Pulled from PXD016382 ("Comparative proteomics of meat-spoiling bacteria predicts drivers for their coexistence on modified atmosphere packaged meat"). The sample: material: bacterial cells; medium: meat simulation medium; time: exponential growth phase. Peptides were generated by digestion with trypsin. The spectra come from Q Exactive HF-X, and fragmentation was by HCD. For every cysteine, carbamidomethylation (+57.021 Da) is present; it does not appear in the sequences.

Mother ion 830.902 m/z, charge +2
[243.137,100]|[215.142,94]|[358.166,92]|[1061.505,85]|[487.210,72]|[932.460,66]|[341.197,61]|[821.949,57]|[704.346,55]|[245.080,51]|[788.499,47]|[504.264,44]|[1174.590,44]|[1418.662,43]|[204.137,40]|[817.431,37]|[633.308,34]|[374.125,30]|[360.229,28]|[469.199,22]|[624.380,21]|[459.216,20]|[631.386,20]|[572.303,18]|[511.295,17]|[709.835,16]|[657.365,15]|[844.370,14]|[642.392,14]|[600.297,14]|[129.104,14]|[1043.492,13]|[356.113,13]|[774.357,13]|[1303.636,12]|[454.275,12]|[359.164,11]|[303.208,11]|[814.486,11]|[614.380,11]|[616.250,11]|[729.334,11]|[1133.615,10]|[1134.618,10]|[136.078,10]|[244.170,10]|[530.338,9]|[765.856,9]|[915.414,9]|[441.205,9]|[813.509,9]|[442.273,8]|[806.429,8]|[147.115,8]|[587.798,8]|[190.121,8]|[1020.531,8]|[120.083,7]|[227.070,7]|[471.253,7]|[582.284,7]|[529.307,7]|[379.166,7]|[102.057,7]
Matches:
#1 IEDELEDLAEYHGK, 99%
Calculated monoisotopic mass: 1659.7628 Da | Backbone bonds with an ion: 13 of 13 | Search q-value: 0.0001 | Source protein: Enolase (eno, A0A1D2K5L8) | Neutral mass: 1659.789 Da
Matched peaks: 243.137: b2 | 215.142: a2 | 358.166: b3 | 1061.505: y9 | 487.210: b4 | 932.460: y8 | 341.197: y3 | 704.346: y6 | 245.080: int ED | 504.264: y4 | 1174.590: y10 | 1418.662: y12 | 204.137: y2 | 817.431: y7 | 633.308: y5 | 374.125: int EDE | 469.199: b4-H2O | 459.216: a4 | 572.303: a5 | 709.835: y12(2+) | 844.370: b7 | 600.297: b5 | 129.104: y1-H2O | 1043.492: y9-H2O | 356.113: int EDE-H2O | 774.357: y13(2+) | 1303.636: y11 | 729.334: b6 | 136.078: Y immonium | 147.115: y1 | 587.798: y10(2+) | 227.070: int ED-H2O | 471.253: int LEDL | 582.284: b5-H2O | 102.057: E immonium